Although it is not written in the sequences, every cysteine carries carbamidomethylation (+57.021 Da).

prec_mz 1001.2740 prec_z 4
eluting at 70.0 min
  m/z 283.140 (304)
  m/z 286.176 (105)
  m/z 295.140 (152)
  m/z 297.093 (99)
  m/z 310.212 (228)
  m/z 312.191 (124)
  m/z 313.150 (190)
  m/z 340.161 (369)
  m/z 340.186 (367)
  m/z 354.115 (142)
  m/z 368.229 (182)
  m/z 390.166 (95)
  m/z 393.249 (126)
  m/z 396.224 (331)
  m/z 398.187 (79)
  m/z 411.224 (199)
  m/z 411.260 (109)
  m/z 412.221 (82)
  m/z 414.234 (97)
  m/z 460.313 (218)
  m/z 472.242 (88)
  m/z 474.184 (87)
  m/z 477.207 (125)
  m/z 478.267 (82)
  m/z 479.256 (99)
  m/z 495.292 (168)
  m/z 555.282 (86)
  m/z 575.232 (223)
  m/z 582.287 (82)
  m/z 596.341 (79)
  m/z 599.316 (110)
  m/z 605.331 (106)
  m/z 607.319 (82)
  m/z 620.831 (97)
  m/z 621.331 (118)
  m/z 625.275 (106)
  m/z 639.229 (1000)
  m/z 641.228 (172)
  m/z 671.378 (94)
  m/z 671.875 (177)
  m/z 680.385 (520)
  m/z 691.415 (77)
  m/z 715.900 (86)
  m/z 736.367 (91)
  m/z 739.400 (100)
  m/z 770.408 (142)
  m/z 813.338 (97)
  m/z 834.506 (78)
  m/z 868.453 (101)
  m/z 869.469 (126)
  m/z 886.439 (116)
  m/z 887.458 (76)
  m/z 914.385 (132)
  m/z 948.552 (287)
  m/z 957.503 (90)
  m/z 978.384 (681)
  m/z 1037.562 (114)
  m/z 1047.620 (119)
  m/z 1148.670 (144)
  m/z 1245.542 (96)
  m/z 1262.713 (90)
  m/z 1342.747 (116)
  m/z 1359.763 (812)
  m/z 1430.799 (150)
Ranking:
* ANPIVTIEMENGDIMKAELYPEIAPNTVNNFISLIK [highly likely]
PTMs: none | Chemical formula: C179H289N43O56S2 | Calculated mass: 4001.0530 Da | Matched intensity: 49% | From protein: Peptidyl-prolyl cis-trans isomerase (ppiB, C7G6M5) | Position in protein: 2-37
Matched peaks:
- y12, 1359.763
- y12++, 680.385
- int(PEI), 340.186
- b4, 396.224
- b3, 283.140
- y8, 948.552
- int(PIV), 310.212
- y4, 460.313
- int(PEIA), 411.224
- int(PNT), 313.150
- a4, 368.229
- y12-NH3++, 671.875
- b5, 495.292
- int(PNT-H2O), 295.140
- y13, 1430.799
- y10, 1148.670
- y9, 1047.620
- y12-NH3, 1342.747
- int(PIVT), 411.260
- int(YPE), 390.166
- y12-H2O++, 671.378
- y11, 1262.713
- y13++, 715.900
- b5-NH3, 478.267
- int(PNTV), 412.221
- b6, 596.341
- y7, 834.506
- b7-H2O, 691.415

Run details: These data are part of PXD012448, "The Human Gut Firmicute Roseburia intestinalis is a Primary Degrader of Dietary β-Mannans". The sample was prepared from Roseburia intestinalis L1-82. Mid-exponential cultures; bead-beating lysis, TCA precipitation, SDS-PAGE cut into five slices, in-gel tryptic digestion, C18 ZipTip desalting; nanoLC-MS/MS on Q Exactive; MaxQuant label-free quantification. Sample details: strain: L1-82; genome: PRJNA30005; medium: YCFA with 0.5% glucose; time: mid-exponential phase. Digestion protease: trypsin. For these measurements the instrument was Q Exactive and fragmentation was done by HCD.